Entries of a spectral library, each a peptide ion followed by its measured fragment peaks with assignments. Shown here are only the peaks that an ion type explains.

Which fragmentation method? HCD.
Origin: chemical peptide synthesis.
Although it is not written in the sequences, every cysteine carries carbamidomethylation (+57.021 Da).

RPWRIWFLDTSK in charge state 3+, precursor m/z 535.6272
[878.475, 2] "b(6)-NH3"
[729.885, 20] "b(11)(2+)"
[724.888, 8] "y(11)(2+)"
[720.880, 9] "b(11)-H2O(2+)"
[715.887, 16] "y(11)-H2O(2+)"
[710.369, 4] "y(6)"
[692.399, 4] "b(5)-NH3"
[686.370, 18] "b(10)(2+)"
[677.364, 9] "b(10)-H2O(2+)"
[635.845, 100] "b(9)(2+)"
[627.334, 10] "b(9)-NH3(2+)"
[626.835, 2] "b(9)-H2O(2+)"
[579.318, 3] "b(4)-NH3"
[578.333, 8] "b(8)(2+)"
[563.305, 3] "y(5)"
[529.956, 21] "prec-NH3(3+)"
[529.624, 17] "prec-H2O(3+)"
[521.790, 6] "b(7)(2+)"
[450.216, 2] "y(4)"
[448.257, 2] "b(6)(2+)"
[335.192, 21] "y(3)"
[317.181, 2] "y(3)-H2O"
[298.674, 4] "b(4)(2+)"
[254.161, 1] "b(2)"
[234.145, 12] "y(2)"
[216.134, 4] "y(2)-H2O"
[147.113, 21] "y(1)"
[130.086, 15] "y(1)-NH3"
[129.102, 21] "y(1)-H2O"
[120.081, 4] "F immonium"
Confidence: 99%